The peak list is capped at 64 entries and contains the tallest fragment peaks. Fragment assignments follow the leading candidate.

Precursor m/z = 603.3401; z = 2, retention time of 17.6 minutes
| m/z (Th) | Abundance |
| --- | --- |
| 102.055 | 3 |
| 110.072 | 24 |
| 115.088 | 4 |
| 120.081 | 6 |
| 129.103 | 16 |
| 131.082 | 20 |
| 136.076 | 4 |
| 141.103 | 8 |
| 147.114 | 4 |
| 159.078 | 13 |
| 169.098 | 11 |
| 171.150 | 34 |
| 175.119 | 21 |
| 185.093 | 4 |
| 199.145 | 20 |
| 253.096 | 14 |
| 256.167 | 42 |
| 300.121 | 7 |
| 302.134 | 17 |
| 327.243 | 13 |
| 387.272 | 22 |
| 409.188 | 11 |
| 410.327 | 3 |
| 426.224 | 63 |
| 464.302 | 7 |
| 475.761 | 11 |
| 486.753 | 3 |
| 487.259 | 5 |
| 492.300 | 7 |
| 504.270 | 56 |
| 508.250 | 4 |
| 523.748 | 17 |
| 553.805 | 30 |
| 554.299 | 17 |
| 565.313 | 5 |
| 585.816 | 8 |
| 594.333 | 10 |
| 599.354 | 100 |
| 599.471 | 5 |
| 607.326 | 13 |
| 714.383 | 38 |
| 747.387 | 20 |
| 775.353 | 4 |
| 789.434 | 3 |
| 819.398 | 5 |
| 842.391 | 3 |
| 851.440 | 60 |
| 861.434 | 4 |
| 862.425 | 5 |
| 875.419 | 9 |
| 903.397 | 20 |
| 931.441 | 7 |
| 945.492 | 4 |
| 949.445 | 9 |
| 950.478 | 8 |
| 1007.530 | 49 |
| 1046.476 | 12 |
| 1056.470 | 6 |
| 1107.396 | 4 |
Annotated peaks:
599.354,y(5)
426.224,y(7)^2
851.440,y(7)
504.270,y(9)^2
1007.530,y(9)
256.167,b(3)
714.383,y(6)
171.150,a(2)
553.805,y(10)^2
110.072,imm(H)
387.272,y(3)
175.119,y(1)
199.145,b(2)
253.096,int HD
607.326,b(6)
475.761,y(8)^2
409.188,int GVHD
594.333,precursor-H2O^2
492.300,b(5)
464.302,a(5)
819.398,b(8)
ID: VVGVHDPDLVR
How sure: 99%
Modified residues: none | Molecular formula: C53H88N16O16 | Mass error: +7.6 ppm | Matched intensity: 67% | Backbone bonds with an ion: 8 of 10 | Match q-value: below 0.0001 | From protein: Magnesium transport protein CorA (corA, A0A4P6HY83) | Residues: 70-80 | Neutral mass: 1204.666 Da | Order taken from the database: P7-D8, L9-V10

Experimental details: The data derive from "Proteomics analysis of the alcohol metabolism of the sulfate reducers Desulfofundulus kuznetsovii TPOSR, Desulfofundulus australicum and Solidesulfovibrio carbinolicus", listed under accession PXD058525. Sample details: material: cells; genotype: wild type; treatment: electron donor: methanol; dose: 20 mM; medium: sulfate basal medium with cobalt and vitamin B12; time: mid-exponential phase. The proteins underwent trypsin digestion. Acquisition details: instrument Orbitrap Exploris 480, fragmentation HCD.